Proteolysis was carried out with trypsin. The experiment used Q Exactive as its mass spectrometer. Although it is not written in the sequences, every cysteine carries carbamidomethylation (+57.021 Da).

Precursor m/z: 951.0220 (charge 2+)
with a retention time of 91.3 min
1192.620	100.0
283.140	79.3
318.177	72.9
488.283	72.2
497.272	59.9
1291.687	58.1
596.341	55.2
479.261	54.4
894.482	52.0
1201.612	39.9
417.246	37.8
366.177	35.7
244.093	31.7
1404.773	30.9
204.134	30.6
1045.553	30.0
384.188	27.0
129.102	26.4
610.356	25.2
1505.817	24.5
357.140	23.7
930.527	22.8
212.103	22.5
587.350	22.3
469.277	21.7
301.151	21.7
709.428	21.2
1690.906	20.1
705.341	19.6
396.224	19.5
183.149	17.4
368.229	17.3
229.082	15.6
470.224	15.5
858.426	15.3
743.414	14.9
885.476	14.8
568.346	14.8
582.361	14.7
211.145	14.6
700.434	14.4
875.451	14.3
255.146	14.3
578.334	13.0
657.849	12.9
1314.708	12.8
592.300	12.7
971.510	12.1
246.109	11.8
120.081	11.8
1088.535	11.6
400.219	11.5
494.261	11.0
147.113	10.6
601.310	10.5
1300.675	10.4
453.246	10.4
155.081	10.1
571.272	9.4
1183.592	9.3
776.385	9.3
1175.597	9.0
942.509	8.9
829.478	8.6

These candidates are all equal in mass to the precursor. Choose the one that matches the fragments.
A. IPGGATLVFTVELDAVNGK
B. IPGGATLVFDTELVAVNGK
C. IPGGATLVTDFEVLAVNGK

B, which is IPGGATLVFDTELVAVNGK.

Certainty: 99%
Interpreted peaks:
- Imm-F, 120.081
- y(1)-H2O, 129.102
- y(1), 147.113
- int. PG, 155.081
- a(2), 183.149
- y(2), 204.134
- b(2), 211.145
- int. PGG, 212.103
- int. PGGA, 283.140
- y(3)-NH3, 301.151
- y(3), 318.177
- a(5), 368.229
- int. PGGAT, 384.188
- b(5), 396.224
- y(4)-NH3, 400.219
- y(4), 417.246
- a(6), 469.277
- b(6)-H2O, 479.261
- y(5), 488.283
- b(6), 497.272
- a(7), 582.361
- y(6), 587.350
- b(7), 610.356
- y(7), 700.434
- b(8), 709.428
- y(8), 829.478
- y(18)-H2O²⁺, 885.476
- y(18)²⁺, 894.482
- y(9), 930.527
- p-NH3²⁺, 942.509
- y(10), 1045.553
- y(11)-NH3, 1175.597
- b(12)-H2O, 1183.592
- y(11), 1192.620
- b(12), 1201.612
- y(12), 1291.687
- y(13), 1404.773
- y(14), 1505.817
- y(17), 1690.906